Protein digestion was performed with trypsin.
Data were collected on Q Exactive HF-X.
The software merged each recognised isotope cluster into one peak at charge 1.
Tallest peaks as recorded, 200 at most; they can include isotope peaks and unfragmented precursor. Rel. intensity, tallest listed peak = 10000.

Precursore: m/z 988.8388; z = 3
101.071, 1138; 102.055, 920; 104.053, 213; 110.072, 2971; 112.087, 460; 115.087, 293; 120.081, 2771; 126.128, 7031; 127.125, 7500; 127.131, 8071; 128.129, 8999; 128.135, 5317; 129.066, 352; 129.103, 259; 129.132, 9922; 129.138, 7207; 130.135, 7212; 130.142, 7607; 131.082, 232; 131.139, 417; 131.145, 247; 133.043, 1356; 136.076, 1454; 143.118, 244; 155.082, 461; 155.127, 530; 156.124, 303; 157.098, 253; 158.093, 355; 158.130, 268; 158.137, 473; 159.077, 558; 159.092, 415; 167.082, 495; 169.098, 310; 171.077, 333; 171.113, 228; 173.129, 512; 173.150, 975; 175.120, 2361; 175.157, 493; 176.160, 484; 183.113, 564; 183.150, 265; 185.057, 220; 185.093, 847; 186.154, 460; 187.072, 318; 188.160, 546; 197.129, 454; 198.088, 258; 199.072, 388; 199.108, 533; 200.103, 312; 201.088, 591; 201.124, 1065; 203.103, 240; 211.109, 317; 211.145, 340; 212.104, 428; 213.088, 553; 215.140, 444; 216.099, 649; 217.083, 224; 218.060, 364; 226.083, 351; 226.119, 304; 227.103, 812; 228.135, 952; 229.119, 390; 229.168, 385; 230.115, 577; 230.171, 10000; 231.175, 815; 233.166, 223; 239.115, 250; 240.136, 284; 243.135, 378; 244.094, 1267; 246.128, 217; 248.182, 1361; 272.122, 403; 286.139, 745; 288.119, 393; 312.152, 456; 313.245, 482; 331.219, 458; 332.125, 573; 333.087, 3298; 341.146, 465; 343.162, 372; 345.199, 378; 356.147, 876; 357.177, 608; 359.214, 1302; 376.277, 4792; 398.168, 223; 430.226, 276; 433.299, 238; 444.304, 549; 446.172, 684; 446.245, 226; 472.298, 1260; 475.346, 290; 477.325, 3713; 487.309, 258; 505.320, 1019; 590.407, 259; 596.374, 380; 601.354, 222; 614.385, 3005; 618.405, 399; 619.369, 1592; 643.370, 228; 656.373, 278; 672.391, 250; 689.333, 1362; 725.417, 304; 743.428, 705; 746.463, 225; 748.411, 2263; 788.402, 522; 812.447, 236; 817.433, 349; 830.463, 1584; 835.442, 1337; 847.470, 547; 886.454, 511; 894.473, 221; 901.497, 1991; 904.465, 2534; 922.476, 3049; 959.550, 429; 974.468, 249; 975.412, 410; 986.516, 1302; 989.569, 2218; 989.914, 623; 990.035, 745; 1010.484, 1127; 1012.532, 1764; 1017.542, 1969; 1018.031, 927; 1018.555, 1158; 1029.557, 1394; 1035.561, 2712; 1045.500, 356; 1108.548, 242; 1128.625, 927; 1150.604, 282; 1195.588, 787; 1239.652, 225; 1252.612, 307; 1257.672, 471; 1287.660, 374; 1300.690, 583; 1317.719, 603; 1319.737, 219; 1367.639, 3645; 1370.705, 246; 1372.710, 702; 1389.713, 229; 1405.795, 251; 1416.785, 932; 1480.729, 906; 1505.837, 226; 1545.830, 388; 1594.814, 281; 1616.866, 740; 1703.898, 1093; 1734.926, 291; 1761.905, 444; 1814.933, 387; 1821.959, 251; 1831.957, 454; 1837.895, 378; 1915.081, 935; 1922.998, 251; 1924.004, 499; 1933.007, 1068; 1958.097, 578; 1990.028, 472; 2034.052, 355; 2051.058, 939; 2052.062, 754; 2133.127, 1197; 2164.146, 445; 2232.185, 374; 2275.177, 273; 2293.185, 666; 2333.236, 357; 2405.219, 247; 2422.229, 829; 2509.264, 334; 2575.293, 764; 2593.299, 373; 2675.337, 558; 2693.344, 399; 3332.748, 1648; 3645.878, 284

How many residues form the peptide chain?
22 residues.

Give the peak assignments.
mz,ion
101.071,Imm-Q
102.055,Imm-E
110.072,Imm-H
120.081,Imm-F
126.128,tag reporter
127.125,tag reporter
127.131,tag reporter
128.129,tag reporter
128.135,tag reporter
129.132,tag reporter
129.138,tag reporter
130.135,tag reporter
130.142,tag reporter
131.082,int(AS-CO)
131.139,tag reporter
131.145,tag reporter
133.043,Imm-C(cam)
159.077,int(AS)
173.129,int(SL-CO)
183.113,int(SL-H2O)
199.072,int(ES-H2O)
200.103,int(QA)
201.124,int(SL)
216.099,int(NE-CO)
217.083,int(ES)
218.060,int(C[+57.0215]G)
226.083,int(NE-H2O)
228.135,int(LN)
229.119,int(DL)
230.171,intact tag
231.175,intact tag M+1
239.115,int(HT)
244.094,int(NE)
286.139,int(GDL)
288.119,int(ASE)
331.219,a1
333.087,int(C[+57.0215]GD)
343.162,int(NEV)
357.177,int(LNE)
359.214,b1
376.277,y1
444.304,a2
446.172,int(LC[+57.0215]GD)
472.298,b2
477.325,y2
596.374,y3-H2O
601.354,b3-H2O
614.385,y3
619.369,b3
725.417,y4-H2O
743.428,y4
748.411,b4
812.447,y5-H2O
817.433,b5-H2O
830.463,y5
835.442,b5
901.497,y6
904.465,b6-H2O
922.476,b6
1012.532,y7-NH3
1017.542,b7-H2O
1029.557,y7
1035.561,b7
1128.625,y8
1195.588,b8
1239.652,y9-H2O
1252.612,b9
1257.672,y9
1367.639,b10
1480.729,b11

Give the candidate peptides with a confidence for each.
{"[+229.1629]-ELFESSLC[+57.0215]GDLLNEVQASEHTK[+229.1629]": "99%"}

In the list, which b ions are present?
b1, b2, b3, b4, b5, b6, b7, b8, b9, b10 and b11.

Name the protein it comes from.
Histone-lysine N-methyltransferase NSD3 (NSD3, Q9BZ95), residues 166 to 187.

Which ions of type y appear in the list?
y1, y2, y3, y4, y5, y6, y7, y8 and y9.